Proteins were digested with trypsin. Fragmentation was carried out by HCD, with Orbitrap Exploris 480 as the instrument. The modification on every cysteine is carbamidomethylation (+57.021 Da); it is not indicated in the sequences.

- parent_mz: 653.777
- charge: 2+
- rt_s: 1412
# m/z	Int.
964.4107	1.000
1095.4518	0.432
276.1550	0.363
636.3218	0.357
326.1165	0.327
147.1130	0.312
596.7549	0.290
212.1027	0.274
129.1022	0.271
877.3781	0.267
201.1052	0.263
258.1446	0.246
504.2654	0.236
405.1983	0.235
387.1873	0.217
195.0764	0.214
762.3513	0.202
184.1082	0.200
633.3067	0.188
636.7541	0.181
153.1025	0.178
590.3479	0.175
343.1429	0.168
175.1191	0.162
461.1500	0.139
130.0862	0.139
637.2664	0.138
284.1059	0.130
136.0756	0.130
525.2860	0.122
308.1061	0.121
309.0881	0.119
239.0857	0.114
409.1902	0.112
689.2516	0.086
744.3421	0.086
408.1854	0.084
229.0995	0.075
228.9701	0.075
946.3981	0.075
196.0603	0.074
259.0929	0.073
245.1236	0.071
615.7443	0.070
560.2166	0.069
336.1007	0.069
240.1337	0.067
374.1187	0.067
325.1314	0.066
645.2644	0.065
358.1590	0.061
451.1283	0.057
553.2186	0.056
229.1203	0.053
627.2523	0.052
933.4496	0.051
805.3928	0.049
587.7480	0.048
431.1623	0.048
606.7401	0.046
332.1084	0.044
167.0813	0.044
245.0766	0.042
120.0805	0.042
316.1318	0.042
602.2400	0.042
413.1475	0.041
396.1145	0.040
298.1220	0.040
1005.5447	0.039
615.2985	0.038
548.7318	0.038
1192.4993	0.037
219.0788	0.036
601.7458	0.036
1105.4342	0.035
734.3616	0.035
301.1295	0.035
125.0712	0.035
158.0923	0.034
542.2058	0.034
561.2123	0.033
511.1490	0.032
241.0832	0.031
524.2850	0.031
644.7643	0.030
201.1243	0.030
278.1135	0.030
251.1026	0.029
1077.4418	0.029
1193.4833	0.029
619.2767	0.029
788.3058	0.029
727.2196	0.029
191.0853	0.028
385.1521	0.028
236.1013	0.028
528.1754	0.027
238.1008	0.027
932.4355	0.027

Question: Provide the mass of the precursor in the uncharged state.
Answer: Take the m/z, subtract 1.00728, multiply what remains by 2, and you get 1305.539 Da.

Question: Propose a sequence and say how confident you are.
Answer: NPMSDEEVEEK - 99%

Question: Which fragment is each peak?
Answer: y(1)-H2O+ = 129.1022 | y(1)-NH3+ = 130.0862 | y(1)+ = 147.1130 | a(2)+ = 184.1082 | internal-MS-CO = 191.0853 | b(2)-NH3+ = 195.0764 | internal-PM-CO = 201.1052 | internal-EV-CO = 201.1243 | b(2)+ = 212.1027 | internal-MS = 219.0788 | internal-PM = 229.0995 | internal-EV = 229.1203 | internal-EE-H2O = 241.0832 | internal-DE = 245.0766 | y(2)-H2O+ = 258.1446 | internal-EE = 259.0929 | y(2)+ = 276.1550 | internal-PMS-H2O = 298.1220 | internal-PMS = 316.1318 | b(3)-H2O+ = 325.1314 | b(3)-NH3+ = 326.1165 | internal-SDE = 332.1084 | b(3)+ = 343.1429 | internal-EEV = 358.1590 | internal-DEE = 374.1187 | y(3)-H2O+ = 387.1873 | y(3)+ = 405.1983 | b(4)-NH3+ = 413.1475 | internal-PMSD = 431.1623 | internal-SDEE = 461.1500 | y(4)+ = 504.2654 | b(5)-NH3+ = 528.1754 | y(10)-H2O++ = 587.7480 | y(10)++ = 596.7549 | y(5)-H2O+ = 615.2985 | y(5)+ = 633.3067 | precursor-NH3++ = 645.2644 | y(6)-H2O+ = 744.3421 | y(6)+ = 762.3513 | y(7)+ = 877.3781 | y(8)-H2O+ = 946.3981 | y(8)+ = 964.4107 | y(9)-H2O+ = 1077.4418 | y(9)+ = 1095.4518 | y(10)+ = 1192.4993

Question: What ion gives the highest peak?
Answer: At m/z 964.4107: y(8)+, corresponding to the last 8 residues (SDEEVEEK), charge 1+.

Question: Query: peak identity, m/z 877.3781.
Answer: Assignment for m/z 877.3781: y(7)+, i.e. the last 7 residues (DEEVEEK), charge 1+.

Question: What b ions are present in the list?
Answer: b2 and b3.